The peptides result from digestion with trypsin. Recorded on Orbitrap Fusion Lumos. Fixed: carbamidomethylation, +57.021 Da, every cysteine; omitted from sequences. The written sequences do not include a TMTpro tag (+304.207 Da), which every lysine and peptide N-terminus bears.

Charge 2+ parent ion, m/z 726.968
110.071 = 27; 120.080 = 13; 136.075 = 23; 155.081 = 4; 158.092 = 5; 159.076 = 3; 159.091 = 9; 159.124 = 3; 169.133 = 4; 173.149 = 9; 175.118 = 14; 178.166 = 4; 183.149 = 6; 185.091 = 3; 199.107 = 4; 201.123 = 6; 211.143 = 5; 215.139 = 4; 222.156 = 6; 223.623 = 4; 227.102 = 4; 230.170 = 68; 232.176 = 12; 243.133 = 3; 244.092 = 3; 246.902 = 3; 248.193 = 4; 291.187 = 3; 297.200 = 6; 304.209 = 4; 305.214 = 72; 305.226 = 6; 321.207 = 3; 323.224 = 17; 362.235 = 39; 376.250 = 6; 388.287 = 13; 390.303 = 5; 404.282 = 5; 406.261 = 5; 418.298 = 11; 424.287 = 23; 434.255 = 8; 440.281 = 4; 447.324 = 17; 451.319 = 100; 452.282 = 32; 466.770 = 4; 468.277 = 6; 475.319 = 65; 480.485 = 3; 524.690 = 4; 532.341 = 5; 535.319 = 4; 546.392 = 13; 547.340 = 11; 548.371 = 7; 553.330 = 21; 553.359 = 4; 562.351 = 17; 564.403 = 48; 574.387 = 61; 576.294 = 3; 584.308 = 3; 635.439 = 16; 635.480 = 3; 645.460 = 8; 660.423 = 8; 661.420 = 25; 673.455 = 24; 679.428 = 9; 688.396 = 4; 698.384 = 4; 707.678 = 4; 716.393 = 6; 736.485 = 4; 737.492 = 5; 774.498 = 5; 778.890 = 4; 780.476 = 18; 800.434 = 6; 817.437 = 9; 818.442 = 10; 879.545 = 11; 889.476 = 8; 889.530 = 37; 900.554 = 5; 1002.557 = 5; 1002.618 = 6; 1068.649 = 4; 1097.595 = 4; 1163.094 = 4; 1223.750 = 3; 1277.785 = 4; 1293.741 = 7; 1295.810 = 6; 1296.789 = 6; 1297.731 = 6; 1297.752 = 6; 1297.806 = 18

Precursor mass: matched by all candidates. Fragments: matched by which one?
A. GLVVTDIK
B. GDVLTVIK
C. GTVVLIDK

Result: A, GLVVTDIK.

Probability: 0.99
Assigned peaks: 451.319 = y1 | 305.214 = whole tag | 475.319 = b2 | 574.387 = b3 | 564.403 = y2 | 362.235 = b1 | 889.530 = b6 | 661.420 = y3-H2O | 673.455 = b4 | 780.476 = y4 | 447.324 = a2 | 546.392 = a3 | 879.545 = y5 | 679.428 = y3 | 645.460 = a4 | 1002.618 = b7 | 774.498 = b5 | 440.281 = y5++
Further peaks fit a co-eluting peptide: FTYTALK, 2+, precursor 726.44. Ions: 553.330 = b2 | 635.439 = y3 | 716.393 = b3 | 736.485 = y4 | 817.437 = b4